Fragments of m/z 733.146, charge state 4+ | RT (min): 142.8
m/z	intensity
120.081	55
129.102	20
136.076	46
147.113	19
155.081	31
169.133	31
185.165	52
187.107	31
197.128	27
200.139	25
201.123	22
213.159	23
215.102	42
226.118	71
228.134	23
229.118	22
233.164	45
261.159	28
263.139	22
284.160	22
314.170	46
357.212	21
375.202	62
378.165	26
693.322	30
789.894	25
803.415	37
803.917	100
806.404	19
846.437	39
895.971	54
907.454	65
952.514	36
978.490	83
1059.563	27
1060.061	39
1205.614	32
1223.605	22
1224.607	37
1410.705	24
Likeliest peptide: ATALVEAGVDVIVLDSAHGHSQGIIDTLK - very likely
Mods: none | Elemental formula: C128H213N35O43 | Intensity explained: 31% | Backbone bonds with an ion: 7 of 28 | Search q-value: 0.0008
Labelled peaks: 129.102 (y1-H2O); 147.113 (y1); 155.081 (b2-H2O); 226.118 (b3-H2O); 228.134 (internal-AGV); 314.170 (internal-VDV); 357.212 (b4); 789.894 (y15(2+)); 846.437 (y16(2+)); 895.971 (y17(2+)); 952.514 (y18(2+)); 1059.563 (y20(2+)); 1060.061 (y20(2+) iso1)

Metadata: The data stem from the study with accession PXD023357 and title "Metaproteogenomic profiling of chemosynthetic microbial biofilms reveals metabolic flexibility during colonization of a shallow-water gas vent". Proteins extracted in Laemmli buffer with DTT, sonication, 95 °C, then urea; SDS-PAGE in-gel tryptic digest; label-free nanoLC-MS/MS on C18 with Q Exactive HF, data-dependent top-20 HCD; X!Tandem search against metagenomes. Recorded for this sample: organism: microbial mat metagenome (Epsilon- and Gammaproteobacteria); material: filamentous microbial biofilm; setting: shallow-water marine gas vent, about 3 m depth; extract: total protein, Laemmli buffer and urea, in-gel trypsin digest; method: label-free nanoLC-MS/MS, C18, Q Exactive HF, data-dependent acquisition. Digestion was done with trypsin.